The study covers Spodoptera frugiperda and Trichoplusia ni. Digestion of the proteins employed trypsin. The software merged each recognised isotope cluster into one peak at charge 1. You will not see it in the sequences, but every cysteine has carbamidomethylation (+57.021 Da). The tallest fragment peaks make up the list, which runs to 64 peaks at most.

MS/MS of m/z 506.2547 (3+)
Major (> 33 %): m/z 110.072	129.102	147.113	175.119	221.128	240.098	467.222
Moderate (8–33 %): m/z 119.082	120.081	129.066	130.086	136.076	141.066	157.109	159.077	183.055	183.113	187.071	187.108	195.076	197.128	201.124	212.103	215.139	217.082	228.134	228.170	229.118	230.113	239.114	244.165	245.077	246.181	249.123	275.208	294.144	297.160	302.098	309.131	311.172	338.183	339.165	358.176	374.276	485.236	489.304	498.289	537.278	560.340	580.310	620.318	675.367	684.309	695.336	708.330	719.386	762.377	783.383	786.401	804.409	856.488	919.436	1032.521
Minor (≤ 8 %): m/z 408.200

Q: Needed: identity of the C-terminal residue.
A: Lysine, K.

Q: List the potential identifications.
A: QQVEIDEDADVKK
Chance of being right: 99%

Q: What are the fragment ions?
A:
129.102 y1-H2O
130.086 y1-NH3
147.113 y1
239.114 b2-H2O
240.098 b2-NH3
275.208 y2
302.098 int. DAD
339.165 b3-NH3
374.276 y3
467.222 b4-H2O
485.236 b4
489.304 y4
560.340 y5
580.310 b5-H2O
675.367 y6
695.336 b6-H2O
786.401 y7-H2O
804.409 y7
919.436 y8
1032.521 y9

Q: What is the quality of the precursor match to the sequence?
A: The deviation from the calculated m/z of 506.2545 is +0.4 ppm.

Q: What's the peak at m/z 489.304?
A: The annotation at m/z 489.304 is y4, which stands for the last 4 residues (DVKK), charge 1+.